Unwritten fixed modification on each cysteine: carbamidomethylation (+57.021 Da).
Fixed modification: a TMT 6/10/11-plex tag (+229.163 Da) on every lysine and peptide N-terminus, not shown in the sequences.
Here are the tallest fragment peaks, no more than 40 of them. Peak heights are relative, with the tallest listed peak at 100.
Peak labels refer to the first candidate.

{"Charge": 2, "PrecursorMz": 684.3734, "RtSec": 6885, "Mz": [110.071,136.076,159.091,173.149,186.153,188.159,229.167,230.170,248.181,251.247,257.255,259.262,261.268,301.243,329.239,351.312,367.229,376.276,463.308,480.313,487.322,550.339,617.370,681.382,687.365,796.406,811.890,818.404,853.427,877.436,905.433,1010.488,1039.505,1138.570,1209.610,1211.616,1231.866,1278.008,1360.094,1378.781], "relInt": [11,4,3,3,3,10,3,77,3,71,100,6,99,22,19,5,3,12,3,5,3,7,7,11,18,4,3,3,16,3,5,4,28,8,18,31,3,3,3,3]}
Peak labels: 159.091 (immonium W); 230.170 (cleaved tag); 301.243 (a1); 329.239 (b1); 376.276 (y1); 463.308 (y2); 487.322 (a2); 550.339 (y3); 681.382 (y4); 687.365 (b4); 796.406 (y5); 818.404 (b5); 853.427 (y6); 905.433 (b6); 1039.505 (y7)
Putative IDs:
1. VWGDMSSK - secure
Molecular formula: C55[13C]8H100N12[15N]2O17S; Protein match: High mobility group protein B1 (MGAL_10B052836, A0A8B6BX65); Taxon: Mytilus galloprovincialis; Neutral mass: 1366.732 Da

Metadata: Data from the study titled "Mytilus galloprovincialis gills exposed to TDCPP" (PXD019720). Taxonomy: Mytilus galloprovincialis. Recorded for this sample: run type: fraction series; material: gills; mixed conditions: control, solvent control (acetone) and TDCPP 10 µg/L at 7 and 28 days; extract: high pH reversed-phase peptide fraction; fraction: fraction 6. Protease for the digest: trypsin. Instrument: LTQ Orbitrap Elite.